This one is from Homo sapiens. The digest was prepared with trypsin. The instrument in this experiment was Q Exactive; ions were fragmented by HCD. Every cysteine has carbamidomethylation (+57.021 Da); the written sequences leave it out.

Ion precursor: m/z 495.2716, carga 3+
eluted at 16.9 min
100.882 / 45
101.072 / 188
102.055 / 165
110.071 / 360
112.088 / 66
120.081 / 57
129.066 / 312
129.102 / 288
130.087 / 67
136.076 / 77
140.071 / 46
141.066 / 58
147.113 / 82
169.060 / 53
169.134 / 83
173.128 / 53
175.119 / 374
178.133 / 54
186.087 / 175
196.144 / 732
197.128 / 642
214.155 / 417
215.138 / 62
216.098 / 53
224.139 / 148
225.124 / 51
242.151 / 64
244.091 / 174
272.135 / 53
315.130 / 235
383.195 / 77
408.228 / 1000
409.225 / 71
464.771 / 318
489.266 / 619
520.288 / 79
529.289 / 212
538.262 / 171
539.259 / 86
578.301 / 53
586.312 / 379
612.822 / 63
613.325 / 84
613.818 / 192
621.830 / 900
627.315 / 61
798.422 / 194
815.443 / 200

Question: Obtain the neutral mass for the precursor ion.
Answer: 1482.793 Da, obtained as 3 × (m/z − 1.00728).

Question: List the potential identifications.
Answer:
  QIANEIPVSSNRR (99%)

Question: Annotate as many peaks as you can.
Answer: 175.12 is y1; 815.44 is y7; 408.23 is y7 2+; 464.77 is y8 2+; 529.29 is y9 2+; 586.31 is y10 2+; 621.83 is y11 2+; 242.15 is b2; 798.42 is y7-NH3; 520.29 is y9-H2O 2+; 612.82 is y11-H2O 2+; 613.33 is y11-NH3 2+; 224.14 is b2-H2O; 225.12 is b2-NH3; 409.23 is b4-H2O; 538.26 is b5-H2O; 101.07 is a1; 214.16 is a2; 489.27 is precursor-H2O 3+; 169.13 is int. PV-CO; 186.09 is int. AN; 197.13 is int. PV; 216.10 is int. NE-CO; 244.09 is int. NE; 315.13 is int. ANE; 102.06 is imm E; 112.09 is imm R-NH3

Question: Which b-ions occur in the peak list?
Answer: b2.

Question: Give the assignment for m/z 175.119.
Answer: You are looking at y1 at m/z 175.119, which corresponds to the last residue (R), charge 1+.

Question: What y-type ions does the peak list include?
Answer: y1, y7, y8, y9, y10 and y11.

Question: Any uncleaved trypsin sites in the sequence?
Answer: Missed cleavage count: 1; located after R12.